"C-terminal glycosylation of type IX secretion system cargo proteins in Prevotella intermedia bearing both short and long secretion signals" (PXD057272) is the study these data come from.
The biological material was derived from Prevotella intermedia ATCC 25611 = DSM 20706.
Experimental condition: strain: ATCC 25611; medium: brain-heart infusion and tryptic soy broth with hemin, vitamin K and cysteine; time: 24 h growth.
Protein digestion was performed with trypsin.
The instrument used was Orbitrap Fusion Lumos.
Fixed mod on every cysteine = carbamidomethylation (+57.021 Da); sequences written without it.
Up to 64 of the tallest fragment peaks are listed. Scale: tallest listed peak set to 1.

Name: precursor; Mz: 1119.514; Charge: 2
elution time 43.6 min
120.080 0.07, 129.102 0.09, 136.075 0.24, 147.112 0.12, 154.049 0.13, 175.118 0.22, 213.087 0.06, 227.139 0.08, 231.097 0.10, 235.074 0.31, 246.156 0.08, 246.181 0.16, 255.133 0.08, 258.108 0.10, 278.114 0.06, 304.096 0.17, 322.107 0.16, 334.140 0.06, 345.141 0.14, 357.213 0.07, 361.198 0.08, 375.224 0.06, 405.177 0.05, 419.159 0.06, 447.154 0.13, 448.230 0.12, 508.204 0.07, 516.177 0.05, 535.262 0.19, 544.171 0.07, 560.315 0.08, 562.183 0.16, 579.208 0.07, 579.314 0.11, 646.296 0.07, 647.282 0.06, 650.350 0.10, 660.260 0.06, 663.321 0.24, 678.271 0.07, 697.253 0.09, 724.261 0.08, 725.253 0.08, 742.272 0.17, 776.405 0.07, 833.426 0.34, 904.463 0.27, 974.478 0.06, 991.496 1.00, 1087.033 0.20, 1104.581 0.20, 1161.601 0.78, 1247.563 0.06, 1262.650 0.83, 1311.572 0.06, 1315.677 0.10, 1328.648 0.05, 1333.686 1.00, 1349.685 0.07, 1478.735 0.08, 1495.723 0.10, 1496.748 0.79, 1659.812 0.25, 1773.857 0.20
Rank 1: SM(ox)SE(me)NYYATGLSAGIQSSWR
Posterior probability: 0.45
Lower-ranked matches: SM(ox)SE(me)NYYATGISAGIQSSWR - 0.45
Fragment assignments for the leading candidate:
ion	m/z
imm Y	136.075
y1	175.118
internal SE(me)-H2O	213.087
internal SE(me)	231.097
b2	235.074
b3-CH4SO	258.108
internal NY	278.114
b3-H2O	304.096
b3	322.107
internal SE(me)N	345.141
y2	361.198
b4-H2O	447.154
y3	448.230
internal SE(me)NY	508.204
y4	535.262
b5-NH3	562.183
b5	579.208
y5-NH3	646.296
y5	663.321
b6-CH4SO	678.271
b6-H2O	724.261
b6	742.272
y6	776.405
y7	833.426
y8	904.463
y9	991.496
y10	1104.581
y11	1161.601
y12	1262.650
y13-H2O	1315.677
y13	1333.686
y14-H2O	1478.735
y14	1496.748
y15	1659.812
y16	1773.857